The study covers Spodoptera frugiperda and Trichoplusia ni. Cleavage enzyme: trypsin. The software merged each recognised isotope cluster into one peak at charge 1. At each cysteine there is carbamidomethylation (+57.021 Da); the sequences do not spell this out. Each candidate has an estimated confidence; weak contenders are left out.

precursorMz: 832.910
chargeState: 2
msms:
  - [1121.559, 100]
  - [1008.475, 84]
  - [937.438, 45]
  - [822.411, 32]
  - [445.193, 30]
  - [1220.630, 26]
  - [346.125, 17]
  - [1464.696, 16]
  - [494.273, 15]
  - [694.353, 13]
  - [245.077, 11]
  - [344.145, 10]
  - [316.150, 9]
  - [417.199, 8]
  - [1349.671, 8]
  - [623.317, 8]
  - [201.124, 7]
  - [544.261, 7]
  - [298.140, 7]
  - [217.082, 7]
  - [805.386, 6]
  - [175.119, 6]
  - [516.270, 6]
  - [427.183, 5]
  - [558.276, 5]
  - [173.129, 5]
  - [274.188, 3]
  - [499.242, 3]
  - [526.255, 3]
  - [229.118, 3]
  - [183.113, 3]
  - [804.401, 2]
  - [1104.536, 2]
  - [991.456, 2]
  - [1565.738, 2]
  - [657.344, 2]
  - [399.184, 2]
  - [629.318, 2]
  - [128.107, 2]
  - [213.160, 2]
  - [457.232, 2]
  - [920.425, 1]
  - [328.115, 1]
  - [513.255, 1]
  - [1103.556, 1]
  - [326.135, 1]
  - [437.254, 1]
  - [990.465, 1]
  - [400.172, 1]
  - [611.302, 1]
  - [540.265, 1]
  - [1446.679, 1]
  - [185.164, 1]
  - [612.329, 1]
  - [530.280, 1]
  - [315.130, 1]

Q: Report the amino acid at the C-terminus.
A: R, that is, arginine.

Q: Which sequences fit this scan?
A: VTDEVLADQAEGYVR, 99%

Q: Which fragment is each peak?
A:
a2 173.129
y1 175.119
b2-H2O 183.113
internal VL-CO 185.164
b2 201.124
internal VL 213.160
internal TD 217.082
internal EV 229.118
internal DE 245.077
y2 274.188
b3-H2O 298.140
internal ADQ 315.130
b3 316.150
internal DEV-H2O 326.135
internal TDE-H2O 328.115
internal DEV 344.145
internal TDE 346.125
a4 417.199
b4-H2O 427.183
y3 437.254
b4 445.193
internal DEVL 457.232
y4 494.273
a5 516.270
b5-H2O 526.255
b5 544.261
y5 623.317
b6 657.344
y6 694.353
y7-H2O 804.401
y7-NH3 805.386
y7 822.411
y8 937.438
y9-H2O 990.465
y9-NH3 991.456
y9 1008.475
y10-H2O 1103.556
y10-NH3 1104.536
y10 1121.559
y11 1220.630
y12 1349.671
y13-H2O 1446.679
y13 1464.696
y14 1565.738